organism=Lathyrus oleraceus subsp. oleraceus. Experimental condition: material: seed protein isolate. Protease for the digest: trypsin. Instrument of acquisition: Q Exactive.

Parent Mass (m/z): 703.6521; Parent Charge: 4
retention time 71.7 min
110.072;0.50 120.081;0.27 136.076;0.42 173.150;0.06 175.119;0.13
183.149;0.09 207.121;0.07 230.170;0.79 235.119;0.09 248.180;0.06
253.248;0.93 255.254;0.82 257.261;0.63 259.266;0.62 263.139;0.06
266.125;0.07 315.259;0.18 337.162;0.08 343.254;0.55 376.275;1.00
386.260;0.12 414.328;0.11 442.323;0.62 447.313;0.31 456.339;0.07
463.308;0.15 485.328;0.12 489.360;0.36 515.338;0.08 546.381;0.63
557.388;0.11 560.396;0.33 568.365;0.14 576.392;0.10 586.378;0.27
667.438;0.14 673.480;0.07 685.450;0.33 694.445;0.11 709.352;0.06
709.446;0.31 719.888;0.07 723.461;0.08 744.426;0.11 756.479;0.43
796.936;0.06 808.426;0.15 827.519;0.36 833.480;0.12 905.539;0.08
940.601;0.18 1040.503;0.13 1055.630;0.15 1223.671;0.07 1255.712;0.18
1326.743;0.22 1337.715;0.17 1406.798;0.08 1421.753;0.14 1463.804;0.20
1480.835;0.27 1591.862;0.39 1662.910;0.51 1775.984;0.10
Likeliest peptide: [TMT6plex]-GVVTVAALDAEAHQALAQQYGIK[TMT6plex]
Chance of being right: 99%
Alternatives: none found
Calculated mass: 2810.5696 Da
Explained intensity: 49%
Protein: protein disulfide-isomerase (KIW84_020884, A0A9D4Y8K6)
Taxon: Pisum sativum
Observed mass: 2810.579 Da
Assignments: 110.072: Imm-H; 136.076: Imm-Y; 230.170: whole tag; 266.125: internal-HQ; 337.162: internal-AHQ; 376.275: y1; 386.260: b2; 485.328: b3; 489.360: y2; 546.381: y3; 568.365: b4-18; 586.378: b4; 667.438: b5-18; 685.450: b5; 709.446: y4; 756.479: b6; 827.519: b7; 940.601: b8; 1055.630: b9; 1255.712: b11; 1326.743: b12; 1463.804: b13; 1591.862: b14; 1662.910: b15; 1775.984: b16